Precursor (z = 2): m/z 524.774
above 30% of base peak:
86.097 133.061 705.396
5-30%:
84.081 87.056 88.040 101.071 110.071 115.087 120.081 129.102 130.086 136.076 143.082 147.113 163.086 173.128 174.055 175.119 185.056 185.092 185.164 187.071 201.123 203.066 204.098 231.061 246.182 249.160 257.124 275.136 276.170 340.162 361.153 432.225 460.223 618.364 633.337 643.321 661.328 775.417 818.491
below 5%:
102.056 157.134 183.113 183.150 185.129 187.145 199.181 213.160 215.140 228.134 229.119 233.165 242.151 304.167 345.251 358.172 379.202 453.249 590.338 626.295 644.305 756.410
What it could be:
1. DDISC(cam)IVVK, high
Matched intensity: 35%; Protein: Probable protein phosphatase 2C 58 (At4g28400, Q93YW5); Observed mass: 1047.533 Da; Order not shown by the fragments: C5-I6
Fragment matches: {"84.081": "immonium K-NH3", "86.097": "immonium L/I", "88.040": "a1", "129.102": "y1-H2O", "130.086": "y1-NH3", "147.113": "y1", "203.066": "a2", "231.061": "b2", "246.182": "y2", "345.251": "y3", "361.153": "int. ISC(cam)", "460.223": "int. SC(cam)IV", "618.364": "y5", "705.396": "y6"}

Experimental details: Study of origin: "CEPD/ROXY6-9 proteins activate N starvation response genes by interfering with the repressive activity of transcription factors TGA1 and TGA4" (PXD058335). Taxon: Arabidopsis thaliana. Recorded for this sample: strain: Col-0; material: root; treatment: biotin 150 µM, 1 h; extract: streptavidin pull-down of biotinylated proteins. The digestion used trypsin. Instrument for these spectra: Q Exactive HF. Peaks come from MaxQuant's processed lists, in which most multiply charged fragments are given as 1+.